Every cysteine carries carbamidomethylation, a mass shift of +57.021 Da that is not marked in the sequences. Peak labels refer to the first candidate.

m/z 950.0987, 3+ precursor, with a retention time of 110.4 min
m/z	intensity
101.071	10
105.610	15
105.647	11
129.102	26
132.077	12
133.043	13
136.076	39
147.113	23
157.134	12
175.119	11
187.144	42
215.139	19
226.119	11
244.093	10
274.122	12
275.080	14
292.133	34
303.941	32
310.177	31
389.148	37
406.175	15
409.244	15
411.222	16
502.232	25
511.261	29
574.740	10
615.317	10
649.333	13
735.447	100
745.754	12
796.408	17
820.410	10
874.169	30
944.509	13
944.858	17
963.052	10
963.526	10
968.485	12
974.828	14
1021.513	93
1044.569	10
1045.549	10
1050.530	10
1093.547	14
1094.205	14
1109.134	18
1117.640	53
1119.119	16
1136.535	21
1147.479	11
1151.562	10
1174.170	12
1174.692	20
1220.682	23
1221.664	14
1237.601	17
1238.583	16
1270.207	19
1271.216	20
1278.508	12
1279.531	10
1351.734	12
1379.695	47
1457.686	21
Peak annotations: 175.119 y1 | 649.333 y5 | 796.408 y6 | 1021.513 y8 | 511.261 y8 2+ | 1136.535 y9 | 1237.601 y10 | 1457.686 y12 | 1147.479 b9 | 1278.508 b10 | 101.071 imm(Q) | 136.076 imm(Y)
Peptide: LDW(+31.99)SHNFTNMLGYTDPQFTELMR - 0.35
Precursor neutral mass: 2847.274 Da

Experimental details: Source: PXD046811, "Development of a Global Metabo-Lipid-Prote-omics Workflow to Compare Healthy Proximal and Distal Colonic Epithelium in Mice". Taxon: Mus musculus. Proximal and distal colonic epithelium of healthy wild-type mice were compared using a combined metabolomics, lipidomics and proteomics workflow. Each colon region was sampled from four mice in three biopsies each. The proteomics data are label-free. Recorded for this sample: genotype: wild type; health: healthy. The digesting enzyme was trypsin. Acquisition: HCD on Q Exactive HF-X.